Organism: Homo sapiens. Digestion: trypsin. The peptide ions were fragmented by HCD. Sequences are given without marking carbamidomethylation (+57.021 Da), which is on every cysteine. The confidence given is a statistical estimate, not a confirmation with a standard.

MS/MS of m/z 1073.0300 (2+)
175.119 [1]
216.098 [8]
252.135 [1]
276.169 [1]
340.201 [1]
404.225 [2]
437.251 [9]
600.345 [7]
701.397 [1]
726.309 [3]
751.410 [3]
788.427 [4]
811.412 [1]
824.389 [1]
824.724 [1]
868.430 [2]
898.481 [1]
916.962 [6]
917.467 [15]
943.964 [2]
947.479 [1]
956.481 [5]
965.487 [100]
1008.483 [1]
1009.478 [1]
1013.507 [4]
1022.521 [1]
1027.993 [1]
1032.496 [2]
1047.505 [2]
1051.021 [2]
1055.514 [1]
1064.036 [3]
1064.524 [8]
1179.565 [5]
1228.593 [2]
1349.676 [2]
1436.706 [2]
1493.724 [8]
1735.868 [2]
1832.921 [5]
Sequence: TNPPGGKGSGIFDESTPVQTR [99%]
PTMs: none
Formula: C91H145N27O33
Error: -2.0 ppm
Share of listed intensity explained: 91%
Source protein: Jupiter microtubule associated homolog 2 (JPT2, Q9H910)
Residues: 61-81
Taxon: Homo sapiens
Observed mass: 2144.045 Da
Residues the ladder does not order: G10-I11, P17-V18
Annotated peaks: 175.12 [y1], 216.10 [b2], 252.14 [internal-PPG], 276.17 [y2], 340.20 [internal-PGGK], 404.23 [y3], 437.25 [internal-PPGGK], 600.35 [y5], 701.40 [y6], 788.43 [y7], 811.41 [y15²⁺], 868.43 [y17²⁺], 916.96 [y18²⁺], 917.47 [y8], 956.48 [y19-H2O²⁺], 965.49 [y19²⁺], 1013.51 [y20-H2O²⁺], 1022.52 [y20²⁺], 1032.50 [y9], 1064.04 [p-H2O²⁺], 1064.52 [p-NH3²⁺], 1179.57 [y10], 1228.59 [b13], 1349.68 [y12], 1436.71 [y13], 1493.72 [y14], 1735.87 [y17], 1832.92 [y18]